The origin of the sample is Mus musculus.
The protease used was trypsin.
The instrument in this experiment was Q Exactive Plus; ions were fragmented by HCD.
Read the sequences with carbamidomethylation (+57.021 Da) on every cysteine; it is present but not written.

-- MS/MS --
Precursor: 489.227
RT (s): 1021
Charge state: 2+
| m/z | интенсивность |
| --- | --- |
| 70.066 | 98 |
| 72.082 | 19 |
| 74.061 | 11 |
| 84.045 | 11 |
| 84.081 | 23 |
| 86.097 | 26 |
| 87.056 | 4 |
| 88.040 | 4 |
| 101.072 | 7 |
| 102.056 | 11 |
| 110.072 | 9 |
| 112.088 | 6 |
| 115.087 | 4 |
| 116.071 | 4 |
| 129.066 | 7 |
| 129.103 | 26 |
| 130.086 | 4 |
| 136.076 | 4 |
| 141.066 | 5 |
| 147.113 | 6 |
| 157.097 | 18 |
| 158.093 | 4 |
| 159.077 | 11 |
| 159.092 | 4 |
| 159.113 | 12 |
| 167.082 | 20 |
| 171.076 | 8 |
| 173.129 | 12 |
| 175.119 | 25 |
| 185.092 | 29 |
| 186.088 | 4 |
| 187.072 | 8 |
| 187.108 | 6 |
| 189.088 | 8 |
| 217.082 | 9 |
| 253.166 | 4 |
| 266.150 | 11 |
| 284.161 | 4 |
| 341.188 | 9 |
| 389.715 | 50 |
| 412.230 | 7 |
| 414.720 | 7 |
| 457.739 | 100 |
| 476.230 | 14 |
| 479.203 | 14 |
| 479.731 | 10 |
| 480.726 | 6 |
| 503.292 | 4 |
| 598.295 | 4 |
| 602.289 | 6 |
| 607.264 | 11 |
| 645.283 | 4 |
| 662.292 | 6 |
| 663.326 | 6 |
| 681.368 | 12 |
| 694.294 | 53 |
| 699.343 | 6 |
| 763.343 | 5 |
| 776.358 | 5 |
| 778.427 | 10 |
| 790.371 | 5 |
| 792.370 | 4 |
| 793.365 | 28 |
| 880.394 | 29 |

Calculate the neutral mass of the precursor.
First m/z − 1.00728, then × 2: 976.439 Da.

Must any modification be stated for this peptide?
None.

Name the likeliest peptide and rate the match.
#1 PSVSQGCSR (almost certain)

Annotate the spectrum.
70.066: immonium P
72.082: immonium V
84.045: immonium Q-NH3
101.072: immonium Q
112.088: immonium R-NH3
157.097: a2
158.093: y1-NH3
159.113: int. SV-CO
167.082: b2-H2O
175.119: y1
185.092: b2
186.088: int. QG
187.108: int. SV
266.150: b3-H2O
284.161: b3
479.203: y4
607.264: y5
694.294: y6
793.365: y7
880.394: y8

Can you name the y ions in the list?
y1, y4, y5, y6, y7 and y8.

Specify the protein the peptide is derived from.
CLIP-associating protein 2 (Clasp2, Q8BRT1), residues 528 to 536.

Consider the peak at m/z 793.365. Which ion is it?
The signal at m/z 793.365 corresponds to y7, namely the last 7 residues (VSQGCSR), charge 1+.

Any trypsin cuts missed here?
No missed cleavages.